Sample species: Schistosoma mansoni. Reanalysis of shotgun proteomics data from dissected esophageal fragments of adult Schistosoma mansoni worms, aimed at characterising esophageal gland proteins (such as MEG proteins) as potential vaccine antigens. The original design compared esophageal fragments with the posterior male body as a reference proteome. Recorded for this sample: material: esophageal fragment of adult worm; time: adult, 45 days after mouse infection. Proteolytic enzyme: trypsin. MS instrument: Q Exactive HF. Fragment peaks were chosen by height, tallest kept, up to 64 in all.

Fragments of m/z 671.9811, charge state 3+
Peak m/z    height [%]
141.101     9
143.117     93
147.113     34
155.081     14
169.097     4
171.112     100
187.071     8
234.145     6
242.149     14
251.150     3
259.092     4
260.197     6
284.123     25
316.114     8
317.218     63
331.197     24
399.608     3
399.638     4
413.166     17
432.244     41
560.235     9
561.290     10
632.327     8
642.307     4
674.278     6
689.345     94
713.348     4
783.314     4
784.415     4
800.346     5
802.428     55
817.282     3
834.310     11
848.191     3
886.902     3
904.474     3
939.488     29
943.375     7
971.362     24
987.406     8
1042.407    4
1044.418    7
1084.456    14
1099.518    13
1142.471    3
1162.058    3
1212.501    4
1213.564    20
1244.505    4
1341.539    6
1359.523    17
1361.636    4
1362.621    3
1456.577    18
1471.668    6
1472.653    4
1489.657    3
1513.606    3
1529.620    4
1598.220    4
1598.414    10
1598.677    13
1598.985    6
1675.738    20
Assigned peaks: y(1) +K at 147.11 | y(2) +I at 260.20 | y(3) +G at 317.22 | y(4) +N[+0.9840] at 432.24 | y(5) +E at 561.29 | y(6) +A at 632.33 | y(7) +G at 689.35 | y(8) +L at 802.43 | y(9) +H at 939.49 | y(10) +C[+57.0215] at 1099.52 | y(11) +N at 1213.56 | y(15) at 1675.74 | y(16)++ +P at 886.90 | b(2) +AV at 171.11 | b(3) +A at 242.15 | b(11) at 1212.50 | y(8)-H2O at 784.42 | y(13)-H2O at 1471.67 | y(13)-NH3 at 1472.65 | a(2) at 143.12 | int AP-CO at 141.10 | int PG at 155.08 | int AP at 169.10 | int GE at 187.07 | int HL at 251.15 | int EE at 259.09 | int PGE at 284.12 | int GEE at 316.11 | int PGEE at 413.17 | int PGEEF at 560.24 | int PGEEFN at 674.28
Putative IDs:
1) AVAPGEEFNC[+57.0215]HLGAEN[+0.9840]GIK [very high, 99%]
PTMs: carbamidomethylation on C10 and deamidation on N16 | Theoretical neutral mass: 2012.9262 Da | Precursor mass error: -2.3 ppm | Share of listed intensity explained: 75% | Bonds covered: 14 of 18 | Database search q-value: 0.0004 | Residues the ladder does not order: A1-V2, G5-F8